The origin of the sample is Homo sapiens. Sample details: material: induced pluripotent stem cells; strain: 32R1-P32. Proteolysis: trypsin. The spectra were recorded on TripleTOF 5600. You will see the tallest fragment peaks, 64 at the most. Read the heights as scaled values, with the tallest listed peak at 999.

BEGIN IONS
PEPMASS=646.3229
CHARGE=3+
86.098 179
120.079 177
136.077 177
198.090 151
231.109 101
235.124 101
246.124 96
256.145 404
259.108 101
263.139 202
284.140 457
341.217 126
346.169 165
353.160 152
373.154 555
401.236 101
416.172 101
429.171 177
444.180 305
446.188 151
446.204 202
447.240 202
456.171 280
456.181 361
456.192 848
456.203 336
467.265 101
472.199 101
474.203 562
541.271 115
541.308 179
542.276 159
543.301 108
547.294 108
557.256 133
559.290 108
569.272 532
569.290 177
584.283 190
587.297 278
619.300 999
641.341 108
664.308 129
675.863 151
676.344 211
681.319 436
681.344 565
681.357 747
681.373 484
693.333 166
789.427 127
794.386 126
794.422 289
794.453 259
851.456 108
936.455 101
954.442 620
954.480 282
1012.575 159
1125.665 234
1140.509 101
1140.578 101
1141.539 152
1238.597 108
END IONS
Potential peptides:
#1 [Gln->pyro-Glu]-QFNTLIPWC[Carbamidomethyl]LPHTGNR, 0.99
PTMs: cyclisation to pyroglutamate on the N-terminus and carbamidomethylation on C9; Elemental formula: C88H129N25O23S; Theoretical neutral mass: 1935.9414 Da; Precursor error: +2.8 ppm; Intensity explained: 43%; Cleavages seen: 8 of 15; Source protein: DNA (cytosine-5)-methyltransferase 1 (DNMT1, P26358); Precursor neutral mass: 1935.947 Da; Order taken from the database: Q1-F2, P7-W8, H12-R16
Assignments: 584.283 y(5) | 681.344 y(6) | 794.422 y(7) | 954.442 y(8) | 619.300 y(10)++ | 259.108 b(2) | 373.154 b(3) | 474.203 b(4) | 284.140 y(5)-NH3++ | 664.308 y(6)-NH3 | 936.455 y(8)-H2O | 456.192 b(4)-H2O | 569.272 b(5)-H2O | 1238.597 b(10)-H2O | 231.109 a(2) | 446.204 a(4) | 557.256 internal IPWC[Carbamidomethyl] | 86.098 imm(L/I) | 120.079 imm(F)